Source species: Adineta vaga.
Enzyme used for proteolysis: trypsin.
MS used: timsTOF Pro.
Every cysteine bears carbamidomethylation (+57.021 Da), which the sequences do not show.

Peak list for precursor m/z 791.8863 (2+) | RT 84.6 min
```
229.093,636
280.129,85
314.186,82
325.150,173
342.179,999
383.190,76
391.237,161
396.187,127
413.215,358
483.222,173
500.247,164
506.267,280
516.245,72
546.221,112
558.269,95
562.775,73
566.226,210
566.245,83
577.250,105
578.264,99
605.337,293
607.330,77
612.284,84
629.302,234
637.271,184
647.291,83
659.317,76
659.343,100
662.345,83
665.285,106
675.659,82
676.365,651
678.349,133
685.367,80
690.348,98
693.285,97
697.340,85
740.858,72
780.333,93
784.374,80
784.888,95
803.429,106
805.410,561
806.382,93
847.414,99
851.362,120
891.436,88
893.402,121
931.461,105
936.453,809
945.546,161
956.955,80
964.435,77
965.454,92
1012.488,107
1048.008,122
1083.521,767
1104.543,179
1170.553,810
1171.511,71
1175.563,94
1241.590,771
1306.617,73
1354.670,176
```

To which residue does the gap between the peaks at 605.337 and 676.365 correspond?
The spacing of 71.028 matches alanine (A), whose residue mass is 71.037.

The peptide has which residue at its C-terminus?
Lysine, symbol K.

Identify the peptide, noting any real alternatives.
NNIASFMEAVDIMK
Probability: 99%

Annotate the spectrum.
  229.093 b2
  325.150 b3-NH3
  342.179 b3
  391.237 y3
  396.187 b4-NH3
  413.215 b4
  483.222 b5-NH3
  500.247 b5
  506.267 y4
  605.337 y5
  629.302 b6-H2O
  659.343 y6-NH3
  676.365 y6
  805.410 y7
  936.453 y8
  1083.521 y9
  1170.553 y10
  1241.590 y11
  1354.670 y12